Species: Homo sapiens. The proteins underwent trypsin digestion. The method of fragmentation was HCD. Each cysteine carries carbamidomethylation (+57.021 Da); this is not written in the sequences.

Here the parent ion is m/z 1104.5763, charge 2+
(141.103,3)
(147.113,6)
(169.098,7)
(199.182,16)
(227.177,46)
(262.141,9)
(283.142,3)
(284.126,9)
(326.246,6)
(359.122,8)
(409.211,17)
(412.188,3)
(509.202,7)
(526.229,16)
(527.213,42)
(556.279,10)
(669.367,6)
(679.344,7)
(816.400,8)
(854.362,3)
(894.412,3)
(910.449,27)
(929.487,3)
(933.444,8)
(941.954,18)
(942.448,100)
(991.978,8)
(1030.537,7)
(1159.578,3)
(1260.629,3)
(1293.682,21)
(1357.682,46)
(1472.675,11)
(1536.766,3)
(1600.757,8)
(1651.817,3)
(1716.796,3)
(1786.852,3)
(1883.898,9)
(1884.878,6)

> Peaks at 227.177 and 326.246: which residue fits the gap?
The match is valine (V): gap 99.069, residue mass 99.068.

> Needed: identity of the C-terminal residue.
K (lysine).

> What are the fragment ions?
- y1+ +K, 147.113
- y2+ +D, 262.141
- y3+ +F, 409.211
- y4+ +F, 556.279
- y5+ +L, 669.367
- y6+ +M[Oxidation], 816.400
- y7+ +L, 929.487
- y8+ +T, 1030.537
- y9+ +E, 1159.578
- y10+ +T, 1260.629
- y11+ +P, 1357.682
- y11++, 679.344
- y14+ +GAD, 1600.757
- y17++ +PAN, 941.954
- b2+ +LL, 227.177
- b3+ +V, 326.246
- y11-CH4SO+, 1293.682
- y14-CH4SO+, 1536.766
- y17-NH3++, 933.444
- a2+, 199.182
- internal PA-CO, 141.103
- internal PA, 169.098
- internal PAN, 283.142
- internal ADP, 284.126
- internal PANGAD, 526.229

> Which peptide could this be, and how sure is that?
LLVPANGADPTETLM[Oxidation]LFFDK (confidence 99%)

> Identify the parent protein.
Tumor necrosis factor receptor superfamily member 10A (TNFRSF10A, O00220), residues 351 to 370.

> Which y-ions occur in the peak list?
y1, y2, y3, y4, y5, y6, y7, y8, y9, y10, y11, y14 and y17.

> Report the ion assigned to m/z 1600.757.
Ion y14+ is the peak at m/z 1600.757: the last 14 residues (GADPTETLMLFFDK), charge 1+.